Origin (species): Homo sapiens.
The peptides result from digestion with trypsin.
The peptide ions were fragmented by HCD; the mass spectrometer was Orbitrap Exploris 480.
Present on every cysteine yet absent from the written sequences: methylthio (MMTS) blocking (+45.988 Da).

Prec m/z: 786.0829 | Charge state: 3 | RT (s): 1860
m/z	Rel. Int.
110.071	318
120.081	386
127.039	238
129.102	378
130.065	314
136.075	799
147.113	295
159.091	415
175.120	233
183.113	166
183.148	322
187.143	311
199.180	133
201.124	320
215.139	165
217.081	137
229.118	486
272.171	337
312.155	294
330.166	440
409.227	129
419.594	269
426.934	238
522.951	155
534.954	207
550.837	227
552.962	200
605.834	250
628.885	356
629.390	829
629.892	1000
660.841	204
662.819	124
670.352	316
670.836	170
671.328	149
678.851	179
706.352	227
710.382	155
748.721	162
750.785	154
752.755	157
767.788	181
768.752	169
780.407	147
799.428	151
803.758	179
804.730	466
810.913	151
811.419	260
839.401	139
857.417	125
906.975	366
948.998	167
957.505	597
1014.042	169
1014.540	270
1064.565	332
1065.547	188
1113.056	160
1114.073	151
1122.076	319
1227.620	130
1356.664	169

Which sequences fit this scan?
IDTLTSQLKELEKQEQTHSK
Probability correct: 99%
Could also be: none close

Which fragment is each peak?
147.113  y1
857.417  y7
1227.620  y10
1356.664  y11
799.428  y13(2+)
906.975  y15(2+)
957.505  y16(2+)
1014.042  y17(2+)
1064.565  y18(2+)
1122.076  y19(2+)
229.118  b2
330.166  b3
129.102  y1-H2O
839.401  y7-H2O
312.155  b3-H2O
201.124  a2
780.407  parent-NH3(3+)
110.071  immonium H
1014.540  y17(2+) iso1

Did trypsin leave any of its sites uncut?
The chain stayed uncut after K9 and K13, which makes 2.

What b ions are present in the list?
b2 and b3.

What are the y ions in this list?
y1, y7, y10, y11, y13, y15, y16, y17, y18 and y19.